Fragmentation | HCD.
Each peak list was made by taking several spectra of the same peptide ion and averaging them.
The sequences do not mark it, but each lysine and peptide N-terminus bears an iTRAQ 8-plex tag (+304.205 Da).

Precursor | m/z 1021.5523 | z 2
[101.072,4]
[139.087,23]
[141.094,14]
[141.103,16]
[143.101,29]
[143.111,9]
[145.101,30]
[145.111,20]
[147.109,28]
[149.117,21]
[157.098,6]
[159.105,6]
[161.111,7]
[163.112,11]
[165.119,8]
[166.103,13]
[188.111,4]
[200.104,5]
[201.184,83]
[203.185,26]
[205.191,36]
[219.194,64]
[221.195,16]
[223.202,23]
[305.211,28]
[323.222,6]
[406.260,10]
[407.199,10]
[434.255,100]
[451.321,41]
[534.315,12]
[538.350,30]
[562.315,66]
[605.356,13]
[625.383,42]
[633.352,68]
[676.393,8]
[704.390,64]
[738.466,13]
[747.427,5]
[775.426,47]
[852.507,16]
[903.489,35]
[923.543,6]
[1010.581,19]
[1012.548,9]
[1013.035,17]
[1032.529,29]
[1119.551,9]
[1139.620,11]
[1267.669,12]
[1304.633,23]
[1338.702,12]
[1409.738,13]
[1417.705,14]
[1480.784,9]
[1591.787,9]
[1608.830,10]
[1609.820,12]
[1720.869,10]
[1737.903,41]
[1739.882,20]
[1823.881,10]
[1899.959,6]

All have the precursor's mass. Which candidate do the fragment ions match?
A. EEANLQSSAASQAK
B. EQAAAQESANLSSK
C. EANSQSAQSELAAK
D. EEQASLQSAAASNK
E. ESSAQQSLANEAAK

B, sequence EQAAAQESANLSSK.

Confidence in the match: high, 99%
Ion assignments:
Q immonium 101.07
int QA 200.10
whole tag 305.21
a1 406.26
b1 434.26
y1 451.32
a2 534.32
y2 538.35
b2 562.32
a3 605.36
y3 625.38
b3 633.35
a4 676.39
b4 704.39
y4 738.47
a5 747.43
b5 775.43
y5 852.51
b6 903.49
y6 923.54
y7 1010.58
p-H2O++ 1012.55
p-NH3++ 1013.04
b7 1032.53
b8 1119.55
y8 1139.62
y9 1267.67
b10 1304.63
y10 1338.70
y11 1409.74
b11 1417.71
y12 1480.78
b13 1591.79
y13 1608.83
y13 M+1 1609.82